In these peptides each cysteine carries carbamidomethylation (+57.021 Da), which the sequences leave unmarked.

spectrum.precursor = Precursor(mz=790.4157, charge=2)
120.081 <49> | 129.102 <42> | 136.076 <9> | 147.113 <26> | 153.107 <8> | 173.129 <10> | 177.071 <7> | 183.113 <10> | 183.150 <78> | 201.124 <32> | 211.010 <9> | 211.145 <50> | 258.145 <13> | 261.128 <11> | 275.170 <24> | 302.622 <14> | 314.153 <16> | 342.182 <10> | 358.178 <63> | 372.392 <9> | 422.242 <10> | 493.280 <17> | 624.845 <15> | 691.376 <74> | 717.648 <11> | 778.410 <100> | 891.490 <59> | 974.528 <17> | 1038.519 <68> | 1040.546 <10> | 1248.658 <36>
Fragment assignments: y(7) 778.410; int PI-CO 183.150; y(6) 691.376; y(9) 1038.519; int PIM(ox) 358.178; y(8) 891.490; int PI 211.145; immonium F 120.081; y(1)-H2O 129.102; y(11) 1248.658; b(2) 201.124; y(1) 147.113; y(2) 275.170; y(4) 493.280; y(9)-CH4SO 974.528; b(3)-H2O 314.153; y(11)++ 624.845; y(2)-NH3 258.145; int IM(ox) 261.128; b(2)-H2O 183.113; y(3) 422.242; a(2) 173.129; int MPI 342.182
Candidates, best first:
#1 ISMPIM(ox)ISPTAFQK (0.99)
Mods: oxidation on M6
Calculated monoisotopic mass: 1578.8150 Da
Precursor error: +1.2 ppm
Intensity explained: 92%
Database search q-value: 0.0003
Source protein: (S)-2-hydroxy-acid oxidase (LOC100842068, I1GMI4)
Protein positions: 70-83
Species: Brachypodium distachyon
Stretches of unproven order: I1-S2, P4-I5, P9-T10

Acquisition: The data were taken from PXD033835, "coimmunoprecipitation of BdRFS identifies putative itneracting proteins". Species: Brachypodium distachyon. Sample conditions: material: leaf; health: healthy; extract: co-immunoprecipitation eluate, in-gel trypsin digest. Cleavage enzyme: trypsin. Which instrument? Q Exactive HF. The software merged each recognised isotope cluster into one peak at charge 1.